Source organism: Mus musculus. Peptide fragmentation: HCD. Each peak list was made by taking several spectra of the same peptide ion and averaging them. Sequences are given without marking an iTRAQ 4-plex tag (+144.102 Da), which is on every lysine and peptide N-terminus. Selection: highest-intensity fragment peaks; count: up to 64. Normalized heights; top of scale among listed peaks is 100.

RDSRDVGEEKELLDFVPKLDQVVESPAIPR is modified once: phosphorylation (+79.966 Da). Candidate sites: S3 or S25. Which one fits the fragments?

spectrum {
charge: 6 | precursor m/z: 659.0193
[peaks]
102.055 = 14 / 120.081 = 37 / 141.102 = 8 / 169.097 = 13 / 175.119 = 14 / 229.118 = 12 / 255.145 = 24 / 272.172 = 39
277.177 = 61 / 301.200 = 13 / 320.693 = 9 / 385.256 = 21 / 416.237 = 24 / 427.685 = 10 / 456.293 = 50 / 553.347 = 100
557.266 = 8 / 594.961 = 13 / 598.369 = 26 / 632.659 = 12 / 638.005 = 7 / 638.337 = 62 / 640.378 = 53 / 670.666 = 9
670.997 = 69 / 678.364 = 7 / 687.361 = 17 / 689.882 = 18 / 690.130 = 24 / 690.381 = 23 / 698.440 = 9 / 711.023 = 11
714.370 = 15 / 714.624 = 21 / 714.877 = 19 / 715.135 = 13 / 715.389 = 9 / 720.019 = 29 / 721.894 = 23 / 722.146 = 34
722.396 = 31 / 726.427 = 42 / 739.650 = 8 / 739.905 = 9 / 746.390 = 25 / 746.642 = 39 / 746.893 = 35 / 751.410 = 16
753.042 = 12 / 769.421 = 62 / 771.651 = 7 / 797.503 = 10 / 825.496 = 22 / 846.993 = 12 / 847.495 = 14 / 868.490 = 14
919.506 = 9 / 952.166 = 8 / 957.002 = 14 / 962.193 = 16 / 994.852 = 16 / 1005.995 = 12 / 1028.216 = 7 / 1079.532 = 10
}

With the modification at S3, the peptide reads RDS(+79.97)RDVGEEKELLDFVPKLDQVVESPAIPR. A modification at S3 accounts for y6 at 640.378, b14^3+ at 670.997 and y7 at 769.421, whereas one at S25 does not.

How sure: confident, 99%
Annotation: 553.35 y5; 671.00 b14^3+; 769.42 y7; 277.18 y5^2+; 640.38 y6; 456.29 y4; 726.43 PKLDQ internal; 272.17 y2; 120.08 imm. F; 720.02 b15^3+; 598.37 PKLD internal; 255.15 y2-NH3; 416.24 b2; 825.50 PKLDQV internal; 385.26 y3; 994.85 b21^3+; 751.41 y7-H2O; 175.12 y1; 868.49 y8; 102.06 imm. E; 957.00 b14-H3PO4^2+; 847.50 y14^2+ isotope; 594.96 b12^3+; 169.10 PA internal; 632.66 b13^3+; 229.12 LD internal; 753.04 b16^3+; 1006.00 b14^2+; 846.99 y14^2+; 427.69 b5^2+; 1079.53 b15^2+; 320.69 y6^2+; 141.10 PA-CO internal; 557.27 b11^3+; 952.17 b20^3+